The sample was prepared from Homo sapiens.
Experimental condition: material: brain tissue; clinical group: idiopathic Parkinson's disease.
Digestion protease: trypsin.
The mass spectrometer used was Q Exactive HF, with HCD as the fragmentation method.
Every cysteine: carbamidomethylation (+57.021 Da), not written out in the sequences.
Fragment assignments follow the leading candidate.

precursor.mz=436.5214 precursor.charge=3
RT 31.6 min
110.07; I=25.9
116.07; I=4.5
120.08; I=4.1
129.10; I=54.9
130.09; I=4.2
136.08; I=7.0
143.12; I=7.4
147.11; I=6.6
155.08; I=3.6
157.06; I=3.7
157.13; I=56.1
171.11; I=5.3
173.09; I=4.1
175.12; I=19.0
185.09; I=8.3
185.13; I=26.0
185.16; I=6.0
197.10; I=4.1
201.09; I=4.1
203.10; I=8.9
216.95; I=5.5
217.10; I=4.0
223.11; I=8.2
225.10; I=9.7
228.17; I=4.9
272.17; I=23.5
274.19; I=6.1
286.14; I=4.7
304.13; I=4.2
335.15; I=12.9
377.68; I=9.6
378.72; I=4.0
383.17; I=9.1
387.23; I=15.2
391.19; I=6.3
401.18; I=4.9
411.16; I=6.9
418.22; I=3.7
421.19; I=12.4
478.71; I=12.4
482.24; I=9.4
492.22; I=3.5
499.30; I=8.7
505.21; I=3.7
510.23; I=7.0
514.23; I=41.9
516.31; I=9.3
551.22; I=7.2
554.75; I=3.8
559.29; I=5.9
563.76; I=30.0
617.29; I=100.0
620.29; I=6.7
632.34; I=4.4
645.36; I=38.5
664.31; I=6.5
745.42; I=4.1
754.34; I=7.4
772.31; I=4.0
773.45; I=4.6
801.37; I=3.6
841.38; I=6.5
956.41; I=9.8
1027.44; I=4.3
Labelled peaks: 110.07 = imm. H, 175.12 = y1+, 335.15 = y2+, 401.18 = y6++, 510.23 = y8++, 551.22 = y4+, 664.31 = y5+, 801.37 = y6+
Proposed peptide: SNSSMHITDCR
Match probability: 0.90
Lower-ranked matches: nothing close
Formula: C49H82N18O20S2
Monoisotopic mass: 1306.5394 Da
Precursor mass error: +2.3 ppm
Explained intensity: 11%
Cleavages seen: 6 of 10
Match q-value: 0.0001
From protein: Ribonuclease pancreatic (RNASE1, P07998)
Protein's organism: Homo sapiens
Order not fixed by the main ion series: S1-S3, S4-M5, T8-D9